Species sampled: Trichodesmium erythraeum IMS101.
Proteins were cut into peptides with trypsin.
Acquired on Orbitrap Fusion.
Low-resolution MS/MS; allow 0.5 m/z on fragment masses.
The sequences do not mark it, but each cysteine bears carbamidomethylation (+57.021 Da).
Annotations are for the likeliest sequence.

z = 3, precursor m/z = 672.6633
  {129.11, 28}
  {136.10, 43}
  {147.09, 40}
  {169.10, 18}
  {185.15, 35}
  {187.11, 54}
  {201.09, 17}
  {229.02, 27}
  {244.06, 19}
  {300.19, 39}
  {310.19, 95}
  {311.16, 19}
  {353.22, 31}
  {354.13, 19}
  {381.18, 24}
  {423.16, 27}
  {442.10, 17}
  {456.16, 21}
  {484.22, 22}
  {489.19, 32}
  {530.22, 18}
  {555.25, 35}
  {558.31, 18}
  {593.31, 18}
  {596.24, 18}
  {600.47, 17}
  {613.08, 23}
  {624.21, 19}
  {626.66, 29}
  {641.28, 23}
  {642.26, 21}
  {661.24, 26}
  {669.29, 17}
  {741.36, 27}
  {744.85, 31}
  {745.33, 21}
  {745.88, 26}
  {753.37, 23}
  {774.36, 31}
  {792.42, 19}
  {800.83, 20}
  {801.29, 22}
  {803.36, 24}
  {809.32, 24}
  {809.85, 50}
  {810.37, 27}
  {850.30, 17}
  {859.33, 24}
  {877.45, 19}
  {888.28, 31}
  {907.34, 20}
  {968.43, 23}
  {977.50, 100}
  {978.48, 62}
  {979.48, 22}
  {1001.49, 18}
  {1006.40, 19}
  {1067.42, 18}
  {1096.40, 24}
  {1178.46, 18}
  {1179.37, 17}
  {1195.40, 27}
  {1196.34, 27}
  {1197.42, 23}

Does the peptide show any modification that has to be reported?
Modifications to report: none.

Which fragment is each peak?
129.11  y1-H2O
136.10  imm(Y)
147.09  y1
169.10  b2-H2O
187.11  b2
300.19  b3
310.19  y2
381.18  b4-H2O
423.16  y3
489.19  y9^2
593.31  y5
641.28  b6-H2O
744.85  y13^2
809.85  y14^2
977.50  y9
978.48  y9 iso1

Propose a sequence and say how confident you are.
{"EGLVEMENHPETGAVIYK": "very high"}

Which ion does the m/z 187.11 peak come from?
m/z 187.11, ion b2, the first 2 residues (EG), charge 1+.

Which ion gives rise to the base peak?
m/z 977.50 is labelled y9, which refers to the last 9 residues (PETGAVIYK), charge 1+.